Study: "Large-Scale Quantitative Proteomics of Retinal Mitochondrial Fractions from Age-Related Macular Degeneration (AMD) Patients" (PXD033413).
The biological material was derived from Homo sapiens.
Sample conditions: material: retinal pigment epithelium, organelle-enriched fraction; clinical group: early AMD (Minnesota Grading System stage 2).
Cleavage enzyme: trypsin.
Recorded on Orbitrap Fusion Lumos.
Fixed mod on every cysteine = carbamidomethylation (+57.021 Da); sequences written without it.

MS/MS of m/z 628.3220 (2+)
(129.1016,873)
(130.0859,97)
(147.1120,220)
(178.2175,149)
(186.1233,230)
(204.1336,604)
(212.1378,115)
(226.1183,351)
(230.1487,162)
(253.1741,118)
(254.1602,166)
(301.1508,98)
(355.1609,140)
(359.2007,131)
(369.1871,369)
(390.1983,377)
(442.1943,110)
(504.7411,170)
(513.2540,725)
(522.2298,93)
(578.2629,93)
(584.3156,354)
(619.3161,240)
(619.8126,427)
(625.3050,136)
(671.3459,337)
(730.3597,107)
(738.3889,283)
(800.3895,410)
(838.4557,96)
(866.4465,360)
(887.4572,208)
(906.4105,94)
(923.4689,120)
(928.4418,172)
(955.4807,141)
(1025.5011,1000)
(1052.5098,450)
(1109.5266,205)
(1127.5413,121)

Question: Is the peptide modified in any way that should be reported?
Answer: Nope.

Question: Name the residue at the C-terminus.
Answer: K = lysine.

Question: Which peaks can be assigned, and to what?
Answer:
| m/z | ion |
|---|---|
| 147.1120 | y1 +K |
| 204.1336 | y2 +G |
| 390.1983 | y4 +GE |
| 887.4572 | y8 |
| 254.1602 | b2 +RP |
| 369.1871 | b3 +D |
| 625.3050 | b5 +QQ |
| 738.3889 | b6 +L |
| 866.4465 | b7 +Q |
| 923.4689 | b8 +G |
| 1052.5098 | b9 +E |
| 1109.5266 | b10 +G |
| 129.1016 | y1-H2O |
| 130.0859 | y1-NH3 |
| 186.1233 | y2-H2O |
| 838.4557 | a7 |
| 619.3161 | prec-H2O++ |
| 619.8126 | prec-NH3++ |

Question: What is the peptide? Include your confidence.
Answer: RPDQQLQGEGK (very strong, 99%)